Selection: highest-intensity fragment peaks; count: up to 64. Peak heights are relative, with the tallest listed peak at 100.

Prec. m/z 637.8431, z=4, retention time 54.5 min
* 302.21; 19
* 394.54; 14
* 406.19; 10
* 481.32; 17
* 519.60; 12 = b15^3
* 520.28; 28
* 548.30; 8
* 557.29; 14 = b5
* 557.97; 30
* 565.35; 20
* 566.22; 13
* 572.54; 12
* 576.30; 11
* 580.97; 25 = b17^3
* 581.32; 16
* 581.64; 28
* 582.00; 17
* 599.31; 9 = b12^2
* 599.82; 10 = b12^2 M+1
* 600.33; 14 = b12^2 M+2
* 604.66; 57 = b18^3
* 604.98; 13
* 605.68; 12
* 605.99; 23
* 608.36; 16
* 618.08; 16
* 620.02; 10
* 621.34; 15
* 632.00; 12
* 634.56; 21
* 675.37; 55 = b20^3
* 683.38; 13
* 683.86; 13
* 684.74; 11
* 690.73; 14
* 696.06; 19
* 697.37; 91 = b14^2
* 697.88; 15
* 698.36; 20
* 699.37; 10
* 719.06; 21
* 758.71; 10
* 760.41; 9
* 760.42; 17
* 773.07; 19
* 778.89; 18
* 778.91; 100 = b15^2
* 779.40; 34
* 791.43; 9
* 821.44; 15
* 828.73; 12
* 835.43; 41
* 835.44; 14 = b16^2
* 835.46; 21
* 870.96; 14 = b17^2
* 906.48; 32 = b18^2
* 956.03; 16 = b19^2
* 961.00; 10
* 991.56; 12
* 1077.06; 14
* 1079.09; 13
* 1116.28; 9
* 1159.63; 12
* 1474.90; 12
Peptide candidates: {"KGHYAERVGAGAPVYLAAVLEYLT": "probable"}
Modifications: none
Chemical formula: C118H182N30O33
Matched intensity: 36%
Taxon: Mus musculus
Residues the ladder does not order: K1-A5, E6-A12, P13-V14, E21-T24

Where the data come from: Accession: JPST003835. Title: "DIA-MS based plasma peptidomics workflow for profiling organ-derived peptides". The origin of the sample is Mus musculus. The sample: material: liver; extract: endogenous peptide extract. The analysis was done without digesting the sample with a protease. Measured on timsTOF HT.